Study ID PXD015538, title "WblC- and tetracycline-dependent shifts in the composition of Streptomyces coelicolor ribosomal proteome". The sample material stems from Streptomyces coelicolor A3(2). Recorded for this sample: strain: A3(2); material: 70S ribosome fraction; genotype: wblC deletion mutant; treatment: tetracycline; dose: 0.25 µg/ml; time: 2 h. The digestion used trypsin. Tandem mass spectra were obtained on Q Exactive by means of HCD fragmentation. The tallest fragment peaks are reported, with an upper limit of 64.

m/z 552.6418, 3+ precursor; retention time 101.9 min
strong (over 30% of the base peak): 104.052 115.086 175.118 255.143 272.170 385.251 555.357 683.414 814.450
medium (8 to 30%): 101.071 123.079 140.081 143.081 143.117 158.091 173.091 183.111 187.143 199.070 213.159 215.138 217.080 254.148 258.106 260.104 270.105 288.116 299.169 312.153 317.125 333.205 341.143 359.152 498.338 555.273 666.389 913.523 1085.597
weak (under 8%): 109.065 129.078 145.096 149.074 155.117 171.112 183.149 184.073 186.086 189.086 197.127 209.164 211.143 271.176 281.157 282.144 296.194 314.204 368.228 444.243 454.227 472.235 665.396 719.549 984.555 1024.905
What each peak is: 175.118 y1 +R, 272.170 y2 +P, 385.251 y3 +L, 498.338 y4 +L, 555.357 y5 +G, 683.414 y6 +Q, 814.450 y7 +M, 913.523 y8 +V, 984.555 y9 +A, 1085.597 y10 +T, 143.081 b2 +AA, 258.106 b3 +D, 359.152 b4 +T, 472.235 b5 +L, 158.091 y1-NH3, 255.143 y2-NH3, 368.228 y3-NH3, 666.389 y6-NH3, 341.143 b4-H2O, 454.227 b5-H2O, 115.086 a2, 444.243 a5, 143.117 int. AV-CO, 145.096 int. TA-CO, 171.112 int. AV, 173.091 int. TA, 183.149 int. LP-CO, 186.086 int. QG, 187.143 int. TL-CO, 189.086 int. DT-CO, 197.127 int. TL-H2O, 199.070 int. DT-H2O, 211.143 int. LP, 213.159 int. LV, 215.138 int. TL, 217.080 int. DT, 260.104 int. MQ, 270.105 int. ADT-H2O, 288.116 int. ADT, 296.194 int. TLV-H2O, 299.169 int. QGL, 314.204 int. TLV, 317.125 int. MQG, 101.071 immonium Q, 104.052 immonium M
Hits: {"AADTLVTAVMQGLLPR": "near certain"}
Elemental formula: C72H126N20O22S; Monoisotopic mass: 1654.9076 Da; Intensity explained: 84%; Bond coverage: 14 of 15; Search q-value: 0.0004; Source protein: Uncharacterized RNA methyltransferase SCO5901 (SCO5901, O54099); Location: 292-307; Order not shown by the fragments: none